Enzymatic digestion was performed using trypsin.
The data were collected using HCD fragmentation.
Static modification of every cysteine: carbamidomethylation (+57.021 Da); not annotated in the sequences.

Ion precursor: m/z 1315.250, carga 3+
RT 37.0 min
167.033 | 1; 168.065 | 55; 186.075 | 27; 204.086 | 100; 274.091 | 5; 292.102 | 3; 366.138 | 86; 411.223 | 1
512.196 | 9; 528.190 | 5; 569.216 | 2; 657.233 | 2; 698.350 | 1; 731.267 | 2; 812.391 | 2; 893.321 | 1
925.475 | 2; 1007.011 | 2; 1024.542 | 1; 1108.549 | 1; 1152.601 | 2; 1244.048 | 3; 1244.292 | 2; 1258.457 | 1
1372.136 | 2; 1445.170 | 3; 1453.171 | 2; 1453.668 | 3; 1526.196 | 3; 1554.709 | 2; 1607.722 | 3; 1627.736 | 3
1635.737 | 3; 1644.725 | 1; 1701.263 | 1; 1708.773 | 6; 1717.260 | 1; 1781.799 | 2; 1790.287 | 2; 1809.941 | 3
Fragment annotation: {"168.065": "oxonium HexNAc-2H2O", "186.075": "oxonium HexNAc-H2O", "204.086": "oxonium HexNAc", "366.138": "oxonium HexHexNAc", "411.223": "y3", "512.196": "oxonium HexHexNAcFuc", "528.190": "oxonium Hex2HexNAc", "698.350": "y5", "812.391": "y6", "925.475": "y7", "1007.011": "Y1²⁺", "1024.542": "y8", "1108.549": "Y2²⁺", "1152.601": "y9", "1809.941": "Y0"}
Shortlist:
  LNDTTLQVLNTWYTK carrying about 2134 Da of N-glycan of unsettled composition (0.90)
Precursor neutral mass: 3942.728 Da